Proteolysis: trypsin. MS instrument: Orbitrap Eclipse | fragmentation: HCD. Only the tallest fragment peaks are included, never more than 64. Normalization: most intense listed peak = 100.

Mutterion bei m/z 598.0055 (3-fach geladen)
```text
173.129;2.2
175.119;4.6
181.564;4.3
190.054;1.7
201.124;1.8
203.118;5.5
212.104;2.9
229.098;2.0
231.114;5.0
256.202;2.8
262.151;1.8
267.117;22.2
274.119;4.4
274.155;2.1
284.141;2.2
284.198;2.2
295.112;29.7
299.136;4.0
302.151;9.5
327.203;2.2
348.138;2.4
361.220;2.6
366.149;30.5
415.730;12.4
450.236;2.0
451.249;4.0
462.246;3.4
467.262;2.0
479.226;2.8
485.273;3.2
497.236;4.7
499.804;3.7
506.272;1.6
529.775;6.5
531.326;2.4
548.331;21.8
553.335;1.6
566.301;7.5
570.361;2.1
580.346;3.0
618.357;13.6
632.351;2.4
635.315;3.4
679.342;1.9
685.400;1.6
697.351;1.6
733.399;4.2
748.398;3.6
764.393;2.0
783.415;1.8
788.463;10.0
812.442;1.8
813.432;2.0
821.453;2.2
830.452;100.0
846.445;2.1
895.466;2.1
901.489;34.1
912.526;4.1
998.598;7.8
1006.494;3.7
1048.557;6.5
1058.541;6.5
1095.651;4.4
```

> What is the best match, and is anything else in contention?
LSPNSPTPPLK(ac)SK(ac)VSR
Certainty: 90%

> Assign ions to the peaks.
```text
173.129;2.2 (a2+)
175.119;4.6 (y1+)
181.564;4.3 (none)
190.054;1.7 (none)
201.124;1.8 (b2+)
203.118;5.5 (none)
212.104;2.9 (none)
229.098;2.0 (none)
231.114;5.0 (none)
256.202;2.8 (none)
262.151;1.8 (y2+)
267.117;22.2 (none)
274.119;4.4 (none)
274.155;2.1 (none)
284.141;2.2 (none)
284.198;2.2 (none)
295.112;29.7 (none)
299.136;4.0 (none)
302.151;9.5 (none)
327.203;2.2 (none)
348.138;2.4 (none)
361.220;2.6 (y3+)
366.149;30.5 (none)
415.730;12.4 (none)
450.236;2.0 (none)
451.249;4.0 (none)
462.246;3.4 (none)
467.262;2.0 (none)
479.226;2.8 (none)
485.273;3.2 (none)
497.236;4.7 (none)
499.804;3.7 (y8++)
506.272;1.6 (none)
529.775;6.5 (none)
531.326;2.4 (y4+)
548.331;21.8 (y9++)
553.335;1.6 (none)
566.301;7.5 (none)
570.361;2.1 (none)
580.346;3.0 (none)
618.357;13.6 (y5+)
632.351;2.4 (none)
635.315;3.4 (none)
679.342;1.9 (b7-H2O+)
685.400;1.6 (none)
697.351;1.6 (b7+)
733.399;4.2 (none)
748.398;3.6 (none)
764.393;2.0 (none)
783.415;1.8 (none)
788.463;10.0 (y6+)
812.442;1.8 (none)
813.432;2.0 (none)
821.453;2.2 (none)
830.452;100.0 (none)
846.445;2.1 (none)
895.466;2.1 (none)
901.489;34.1 (none)
912.526;4.1 (none)
998.598;7.8 (y8+)
1006.494;3.7 (none)
1048.557;6.5 (none)
1058.541;6.5 (none)
1095.651;4.4 (y9+)
```

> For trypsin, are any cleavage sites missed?
No, none.